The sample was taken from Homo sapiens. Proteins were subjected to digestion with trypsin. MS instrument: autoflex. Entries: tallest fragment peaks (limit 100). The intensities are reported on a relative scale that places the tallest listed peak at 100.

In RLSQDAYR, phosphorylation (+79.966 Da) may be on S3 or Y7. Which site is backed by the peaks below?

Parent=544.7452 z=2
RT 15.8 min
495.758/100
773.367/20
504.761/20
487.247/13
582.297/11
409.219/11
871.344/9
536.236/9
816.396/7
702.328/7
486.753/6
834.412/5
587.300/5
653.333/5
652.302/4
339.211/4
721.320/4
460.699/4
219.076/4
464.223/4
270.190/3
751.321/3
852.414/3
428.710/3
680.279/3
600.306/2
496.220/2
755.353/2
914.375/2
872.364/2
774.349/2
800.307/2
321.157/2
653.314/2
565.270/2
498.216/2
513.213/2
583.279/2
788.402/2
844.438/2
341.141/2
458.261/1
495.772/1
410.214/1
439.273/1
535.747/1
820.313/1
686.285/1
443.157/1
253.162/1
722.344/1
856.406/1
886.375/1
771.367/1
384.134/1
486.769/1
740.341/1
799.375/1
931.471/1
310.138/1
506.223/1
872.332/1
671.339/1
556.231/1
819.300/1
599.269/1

The site is S3: RLS[+79.9663]QDAYR. Ion(s) y3 at 409.219, y5 at 652.302 and b6 at 751.321: match for S3, no match for Y7.

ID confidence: 0.99
Assigned peaks: 495.758 is prec-98^2, 582.297 is b5-98, 409.219 is y3, 536.236 is prec-17^2, 816.396 is b7-98, 834.412 is y7-98, 653.333 is b6-98, 652.302 is y5, 339.211 is b3-98, 721.320 is y6-98, 270.190 is b2, 751.321 is b6, 680.279 is b5, 914.375 is b7, 321.157 is y2-17, 535.747 is prec-18^2, 253.162 is b2-17, 886.375 is a7, 819.300 is y6